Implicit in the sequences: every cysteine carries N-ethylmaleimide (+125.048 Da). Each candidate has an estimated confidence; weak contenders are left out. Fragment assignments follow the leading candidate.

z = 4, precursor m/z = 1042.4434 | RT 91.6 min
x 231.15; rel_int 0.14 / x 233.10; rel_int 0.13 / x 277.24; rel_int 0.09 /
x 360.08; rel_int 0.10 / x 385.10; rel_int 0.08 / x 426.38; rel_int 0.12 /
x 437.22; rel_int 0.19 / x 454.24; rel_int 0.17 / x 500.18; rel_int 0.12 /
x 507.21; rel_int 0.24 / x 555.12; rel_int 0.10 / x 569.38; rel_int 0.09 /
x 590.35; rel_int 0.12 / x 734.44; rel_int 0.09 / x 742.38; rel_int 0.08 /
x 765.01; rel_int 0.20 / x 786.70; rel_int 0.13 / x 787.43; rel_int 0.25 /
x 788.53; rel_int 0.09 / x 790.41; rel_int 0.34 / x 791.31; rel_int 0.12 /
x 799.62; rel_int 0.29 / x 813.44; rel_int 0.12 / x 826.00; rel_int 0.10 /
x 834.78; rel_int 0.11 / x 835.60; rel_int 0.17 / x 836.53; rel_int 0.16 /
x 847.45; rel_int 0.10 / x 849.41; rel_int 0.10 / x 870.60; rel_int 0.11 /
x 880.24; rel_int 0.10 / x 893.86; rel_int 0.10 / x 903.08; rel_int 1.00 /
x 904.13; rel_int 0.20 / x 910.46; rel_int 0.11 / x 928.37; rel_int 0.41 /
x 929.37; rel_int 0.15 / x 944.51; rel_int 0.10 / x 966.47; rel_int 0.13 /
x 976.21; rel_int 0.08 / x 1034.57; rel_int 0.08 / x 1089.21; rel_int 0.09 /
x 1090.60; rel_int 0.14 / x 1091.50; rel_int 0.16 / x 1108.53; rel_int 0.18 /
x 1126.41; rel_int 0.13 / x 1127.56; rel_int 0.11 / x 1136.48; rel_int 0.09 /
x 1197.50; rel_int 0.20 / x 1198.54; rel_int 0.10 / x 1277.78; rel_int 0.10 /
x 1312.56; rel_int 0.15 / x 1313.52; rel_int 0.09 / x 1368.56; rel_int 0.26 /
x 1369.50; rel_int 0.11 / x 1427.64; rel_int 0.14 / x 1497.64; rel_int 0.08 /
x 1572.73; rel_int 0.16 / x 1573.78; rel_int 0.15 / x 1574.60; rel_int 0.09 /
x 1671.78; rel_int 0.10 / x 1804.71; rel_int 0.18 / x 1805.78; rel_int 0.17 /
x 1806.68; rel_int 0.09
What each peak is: 233.10 -> y_2 +VD | 966.47 -> y_8 | 1368.56 -> y_12 | 1497.64 -> y_13 +E | 1804.71 -> y_16 +PPL | 903.08 -> y_16++ | 454.24 -> b_5 | 569.38 -> b_6 +D | 813.44 -> b_8 +ED | 928.37 -> b_9 +D | 1126.41 -> b_11 +PT | 1197.50 -> b_12 +A | 1312.56 -> b_13 +D | 1427.64 -> b_14 +D | 910.46 -> b_9-H2O | 1108.53 -> b_22++ or b_11-H2O | 929.37 -> b_9 iso1 | 1127.56 -> b_11 iso1 | 1198.54 -> b_12 iso1 | 1313.52 -> b_13 iso1 | 1369.50 -> y_12 iso1 | 1805.78 -> y_16 iso1
Interpretation: LGLGIDEDDPTADDTSAAVTEEM[+15.9949]PPLEGDDDTSRMEEVD
Probability: 0.90
PTMs: oxidation on M23
Formula: C168H264N42O77S2
Monoisotopic mass: 4165.7475 Da
Matched intensity: 43%
Bond coverage: 13 of 38
From protein: Heat shock protein HSP 90-alpha (HSP90AA1, P07900)
Residues: 694-732
Neutral mass: 4165.744 Da
Order not fixed by the main ion series: L1-I5, E7-D8, P10-T11, T15-M23, P24-L26, G28-D31, T32-E37, V38-D39

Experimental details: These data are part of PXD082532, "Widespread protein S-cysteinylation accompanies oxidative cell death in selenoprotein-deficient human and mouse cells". The study covers Homo sapiens and Mus musculus. Conditions of this sample: extract: in-gel tryptic digest. Digestion of the proteins employed trypsin. MS/MS on Orbitrap Fusion Lumos, fragmentation by HCD. Fragment m/z values are accurate only to about 0.5.